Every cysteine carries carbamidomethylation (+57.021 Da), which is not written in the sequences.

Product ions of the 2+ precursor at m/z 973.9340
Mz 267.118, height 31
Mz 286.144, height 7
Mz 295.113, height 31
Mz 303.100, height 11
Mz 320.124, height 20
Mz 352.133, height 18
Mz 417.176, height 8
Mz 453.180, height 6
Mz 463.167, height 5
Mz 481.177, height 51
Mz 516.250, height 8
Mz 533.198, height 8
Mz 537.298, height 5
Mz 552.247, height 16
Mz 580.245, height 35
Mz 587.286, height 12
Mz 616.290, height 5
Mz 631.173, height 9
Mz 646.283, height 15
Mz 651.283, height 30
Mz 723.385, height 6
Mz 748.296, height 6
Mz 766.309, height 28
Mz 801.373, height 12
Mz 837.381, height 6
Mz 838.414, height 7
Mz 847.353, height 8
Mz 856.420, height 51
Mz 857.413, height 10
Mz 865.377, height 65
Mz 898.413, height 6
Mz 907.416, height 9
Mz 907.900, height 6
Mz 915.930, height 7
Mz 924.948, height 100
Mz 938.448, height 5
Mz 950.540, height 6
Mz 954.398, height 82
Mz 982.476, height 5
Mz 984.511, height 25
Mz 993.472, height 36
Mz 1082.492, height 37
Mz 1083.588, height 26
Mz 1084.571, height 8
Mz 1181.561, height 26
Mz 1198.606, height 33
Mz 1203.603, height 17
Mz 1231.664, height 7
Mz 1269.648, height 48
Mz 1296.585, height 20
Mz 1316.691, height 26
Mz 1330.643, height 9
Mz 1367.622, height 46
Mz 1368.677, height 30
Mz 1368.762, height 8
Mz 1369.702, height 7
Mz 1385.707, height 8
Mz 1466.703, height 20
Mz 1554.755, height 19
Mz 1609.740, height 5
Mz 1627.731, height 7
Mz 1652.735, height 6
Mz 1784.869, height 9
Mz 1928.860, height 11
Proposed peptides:
  M[Oxidation]FGEVADVKPLLS[Phospho]GSWD (0.65)
  M[Oxidation]FGEVADVKPLLSGS[Phospho]WD (0.30)
The peaks do not settle the modification site.
Measured neutral mass: 1945.853 Da
Peak annotations under the best match: 267.12 (a2) | 295.11 (b2) | 320.12 (y2) | 352.13 (b3) | 417.18 (b4-CH4SO) | 453.18 (a4) | 463.17 (b4-H2O) | 481.18 (b4) | 533.20 (y5-H3PO4) | 552.25 (a5) | 580.25 (b5) | 587.29 (b6-CH4SO) | 631.17 (y5) | 646.28 (y6-H3PO4) | 651.28 (b6) | 748.30 (b7-H2O) | 766.31 (b7) | 801.37 (b8-CH4SO) | 837.38 (a8) | 856.42 (y8-H3PO4) | 865.38 (b8) | 898.41 (b16-H2O++) | 907.42 (b16++) | 924.95 (precursor-H3PO4++) | 954.40 (y8) | 984.51 (y9-H3PO4) | 993.47 (b9) | 1082.49 (y9) | 1083.59 (y10-H3PO4) | 1181.56 (y10) | 1198.61 (y11-H3PO4) | 1203.60 (b11) | 1269.65 (y12-H3PO4) | 1296.59 (y11) | 1316.69 (b12) | 1367.62 (y12) | 1385.71 (b13-H3PO4) | 1466.70 (y13) | 1609.74 (b15-H2O) | 1627.73 (b15)

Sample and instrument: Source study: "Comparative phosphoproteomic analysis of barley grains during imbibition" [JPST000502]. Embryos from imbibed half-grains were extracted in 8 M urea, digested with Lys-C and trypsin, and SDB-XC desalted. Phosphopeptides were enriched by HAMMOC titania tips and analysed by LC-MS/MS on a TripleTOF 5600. Experimental condition: organism: Hordeum vulgare; strain: Golden Promise; material: embryo; extract: phosphopeptide enrichment (HAMMOC, titania). For digestion, trypsin was used. For these measurements the instrument was TripleTOF 5600.